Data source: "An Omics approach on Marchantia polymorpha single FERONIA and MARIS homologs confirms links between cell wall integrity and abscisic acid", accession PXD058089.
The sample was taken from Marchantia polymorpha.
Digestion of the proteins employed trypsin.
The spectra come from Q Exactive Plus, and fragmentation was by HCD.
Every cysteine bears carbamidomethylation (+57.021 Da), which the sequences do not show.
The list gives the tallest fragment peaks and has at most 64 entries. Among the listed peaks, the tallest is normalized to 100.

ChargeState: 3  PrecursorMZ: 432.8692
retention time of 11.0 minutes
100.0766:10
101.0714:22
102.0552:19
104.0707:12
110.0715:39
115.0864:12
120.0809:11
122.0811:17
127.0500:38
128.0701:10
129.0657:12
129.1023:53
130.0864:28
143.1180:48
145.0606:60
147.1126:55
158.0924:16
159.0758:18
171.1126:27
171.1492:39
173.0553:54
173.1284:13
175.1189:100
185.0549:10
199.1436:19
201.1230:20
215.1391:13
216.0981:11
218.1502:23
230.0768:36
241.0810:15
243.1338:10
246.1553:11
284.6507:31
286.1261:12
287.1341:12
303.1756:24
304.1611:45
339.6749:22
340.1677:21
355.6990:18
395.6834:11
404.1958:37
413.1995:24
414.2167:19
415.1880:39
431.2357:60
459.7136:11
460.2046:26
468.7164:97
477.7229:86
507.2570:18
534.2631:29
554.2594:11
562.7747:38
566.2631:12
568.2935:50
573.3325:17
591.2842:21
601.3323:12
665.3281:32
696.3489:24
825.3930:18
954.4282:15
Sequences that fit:
#1 DGGLEEQHQQR [almost certain]
Precursor error: +0.3 ppm
Share of listed intensity explained: 58%
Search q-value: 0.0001
Precursor neutral mass: 1295.586 Da
Peak labels:
| m/z | ion |
|---|---|
| 175.1189 | y1 |
| 303.1756 | y2 |
| 431.2357 | y3 |
| 568.2935 | y4 |
| 284.6507 | y4++ |
| 696.3489 | y5 |
| 825.3930 | y6 |
| 413.1995 | y6++ |
| 954.4282 | y7 |
| 477.7229 | y7++ |
| 534.2631 | y8++ |
| 562.7747 | y9++ |
| 591.2842 | y10++ |
| 173.0553 | b2 |
| 230.0768 | b3 |
| 158.0924 | y1-NH3 |
| 340.1677 | y5-NH3++ |
| 404.1958 | y6-H2O++ |
| 468.7164 | y7-H2O++ |
| 554.2594 | y9-NH3++ |
| 145.0606 | a2 |
| 143.1180 | internal GL-CO |
| 171.1126 | internal GL |
| 215.1391 | internal LE-CO |
| 243.1338 | internal LE |
| 101.0714 | immonium Q |
| 102.0552 | immonium E |
| 110.0715 | immonium H |